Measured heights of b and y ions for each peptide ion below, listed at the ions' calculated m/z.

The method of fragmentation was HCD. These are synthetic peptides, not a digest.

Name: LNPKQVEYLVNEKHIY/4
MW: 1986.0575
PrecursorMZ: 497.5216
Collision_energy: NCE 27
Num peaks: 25
182.081 28 y1+
228.134 24 b2+
295.165 6 y2+
402.206 3 y6++
432.224 2 y3+
436.559 1 y10+++
451.740 5 y7++
453.282 2 b4+
486.761 1 b8++
508.282 8 y8++
554.966 3 y13+++
560.319 2 y4+
587.317 100 y14+++
589.814 13 y9++
625.332 18 y15+++
654.335 7 y10++
689.362 3 y5+
703.869 4 y11++
767.899 11 y12++
803.405 9 y6+
809.452 1 b7+
831.946 2 y13++
846.957 1 b14++
902.473 6 y7+
1015.557 1 y8+

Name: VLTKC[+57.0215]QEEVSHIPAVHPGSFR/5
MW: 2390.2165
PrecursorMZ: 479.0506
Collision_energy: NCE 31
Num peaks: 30
175.119 5 y1+
213.160 9 b2+
282.150 47 y5++
322.187 1 y2+
323.175 3 y9+++
350.680 15 y6++
400.214 4 y7++
406.556 3 y11+++
409.219 5 y3+
435.567 3 y12+++
435.733 4 y8++
466.241 21 y4+
468.590 1 y13+++
484.259 69 y9++
511.604 1 y14+++
540.801 6 y10++
563.294 100 y5+
597.304 1 y16+++
650.648 9 y17+++
652.847 3 y12++
656.322 1 b11++
693.346 3 y18+++
700.353 17 y6+
796.909 2 b14++
799.421 6 y7+
831.423 3 y15++
967.511 32 y9+
988.477 1 b8+
1080.595 1 y10+
1174.577 1 b10+

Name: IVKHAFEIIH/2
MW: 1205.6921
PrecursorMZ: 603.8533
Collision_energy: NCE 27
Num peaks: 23
156.077 100 y1+
213.160 10 b2+
269.161 19 y2+
341.255 5 b3+
382.245 5 y3+
413.235 1 b7++
433.730 30 y7++
469.777 6 b8++
478.314 5 b4+
497.777 59 y8++
511.287 4 y4+
526.319 2 b9++
547.311 16 y9++
549.351 8 b5+
658.356 11 y5+
696.419 3 b6+
729.393 21 y6+
825.462 7 b7+
866.452 34 y7+
938.546 15 b8+
994.547 11 y8+
1051.630 24 b9+
1093.615 1 y9+

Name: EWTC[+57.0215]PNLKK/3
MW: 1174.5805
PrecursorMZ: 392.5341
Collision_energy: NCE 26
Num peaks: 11
147.113 14 y1+
275.208 5 y2+
300.197 34 y5++
316.129 1 b2+
380.213 46 y6++
388.292 4 y3+
430.737 36 y7++
502.335 8 y4+
523.776 13 y8++
599.388 100 y5+
759.418 4 y6+

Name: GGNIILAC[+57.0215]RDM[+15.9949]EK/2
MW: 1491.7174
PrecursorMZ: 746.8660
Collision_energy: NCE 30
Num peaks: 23
115.050 2 b2+
147.113 17 y1+
229.093 63 b3+
276.155 4 y2+
342.177 84 b4+
423.191 15 y3+
455.261 27 b5+
463.197 2 y7++
519.739 13 y8++
538.218 2 y4+
568.345 10 b6+
576.281 20 y9++
632.823 10 y10++
639.382 3 b7+
689.844 4 y11++
694.319 4 y5+
854.349 30 y6+
925.387 63 y7+
1038.471 100 y8+
1070.541 22 b10+
1151.555 61 y9+
1217.577 7 b11+
1346.619 7 b12+

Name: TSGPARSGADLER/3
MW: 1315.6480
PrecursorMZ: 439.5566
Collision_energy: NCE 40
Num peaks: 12
175.119 100 y1+
189.087 15 b2+
417.246 62 y3+
452.236 8 y8++
487.754 32 y9++
532.273 13 y4+
536.281 41 y10++
564.791 80 y11++
608.307 59 y12++
660.331 10 y6+
714.353 6 b8+
747.363 37 y7+

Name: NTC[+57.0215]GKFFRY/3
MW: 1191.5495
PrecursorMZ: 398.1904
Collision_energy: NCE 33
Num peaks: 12
182.081 24 y1+
216.098 5 b2+
316.663 5 y4++
338.182 22 y2+
380.711 5 y5++
409.221 17 y6++
485.251 77 y3+
489.237 20 y7++
539.761 5 y8++
632.319 100 y4+
760.414 8 y5+
817.436 26 y6+

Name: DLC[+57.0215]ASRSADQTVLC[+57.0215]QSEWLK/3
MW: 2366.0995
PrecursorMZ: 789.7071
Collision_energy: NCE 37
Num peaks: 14
147.113 84 y1+
229.118 37 b2+
260.197 40 y2+
389.149 34 b3+
446.276 60 y3+
575.319 15 y4+
662.351 51 y5+
861.388 42 b8+
950.440 89 y7+
976.415 100 b9+
1063.524 88 y8+
1104.474 30 b10+
1205.521 43 b11+
1304.590 17 b12+